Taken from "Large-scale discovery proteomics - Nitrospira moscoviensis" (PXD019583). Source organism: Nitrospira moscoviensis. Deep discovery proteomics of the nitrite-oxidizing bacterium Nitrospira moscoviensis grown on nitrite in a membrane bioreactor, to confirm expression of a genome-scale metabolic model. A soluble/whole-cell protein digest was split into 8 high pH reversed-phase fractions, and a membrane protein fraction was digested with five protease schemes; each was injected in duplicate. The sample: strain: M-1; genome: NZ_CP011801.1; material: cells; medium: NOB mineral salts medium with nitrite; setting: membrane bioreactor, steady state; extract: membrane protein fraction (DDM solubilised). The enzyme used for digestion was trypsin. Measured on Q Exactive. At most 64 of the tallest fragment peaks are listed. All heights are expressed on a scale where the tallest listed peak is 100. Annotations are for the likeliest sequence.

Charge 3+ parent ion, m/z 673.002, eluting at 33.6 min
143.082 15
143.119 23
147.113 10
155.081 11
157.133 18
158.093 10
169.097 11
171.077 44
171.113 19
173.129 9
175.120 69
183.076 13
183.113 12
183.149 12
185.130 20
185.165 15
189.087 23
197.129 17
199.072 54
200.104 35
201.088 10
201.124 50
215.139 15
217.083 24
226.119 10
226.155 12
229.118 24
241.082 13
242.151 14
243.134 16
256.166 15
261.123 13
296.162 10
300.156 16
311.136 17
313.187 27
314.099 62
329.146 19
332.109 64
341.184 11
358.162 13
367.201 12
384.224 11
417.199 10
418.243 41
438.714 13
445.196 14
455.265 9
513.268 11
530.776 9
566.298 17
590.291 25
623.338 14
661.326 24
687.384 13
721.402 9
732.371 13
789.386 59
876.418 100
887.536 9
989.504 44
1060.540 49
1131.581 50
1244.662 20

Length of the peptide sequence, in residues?
Residue count: 20.

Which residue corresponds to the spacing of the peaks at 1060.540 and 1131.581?
Peak-to-peak difference 71.041; matches alanine (A), residue mass 71.037.

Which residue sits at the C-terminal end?
Arginine, written R.

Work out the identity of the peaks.
- 175.120: y1 +R
- 418.243: y3 +KD
- 590.291: y5 +GD
- 661.326: y6 +A
- 732.371: y7 +A
- 789.386: y8 +G
- 876.418: y9 +S
- 438.714: y9(2+)
- 989.504: y10 +L
- 1060.540: y11 +A
- 530.776: y11(2+)
- 1131.581: y12 +A
- 566.298: y12(2+)
- 1244.662: y13 +L
- 217.083: b2 +N(deam)T
- 332.109: b3 +D
- 445.196: b4 +L
- 158.093: y1-17
- 199.072: b2-18
- 314.099: b3-18
- 189.087: a2
- 417.199: a4
- 143.082: int AA
- 157.133: int LA-28
- 173.129: int LS-28
- 183.076: int EA-18
- 183.113: int LS-18
- 185.130: int LA
- 200.104: int AQ
- 201.088: int EA
- 201.124: int LS
- 215.139: int LE-28
- 229.118: int DL
- 242.151: int QL
- 243.134: int LE
- 256.166: int LAA
- 311.136: int EAQ-18
- 313.187: int AQL
- 329.146: int EAQ
- 358.162: int DLE
- 384.224: int AQLA

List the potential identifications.
N(deam)TDLEAQLAALSGAAGDKDR
Estimated confidence: probable, 95%

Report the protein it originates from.
Putative Outer membrane protein, OmpA/MotB family (NITMOv2_0198, A0A0K2G6R5), residues 141 to 160.

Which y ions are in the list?
y1, y3, y5, y6, y7, y8, y9, y10, y11, y12 and y13.

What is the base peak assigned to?
At m/z 876.418: y9, corresponding to the last 9 residues (SGAAGDKDR), charge 1+.

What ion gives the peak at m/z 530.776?
That's y11(2+) at m/z 530.776, in other words the last 11 residues (ALSGAAGDKDR), charge 2+.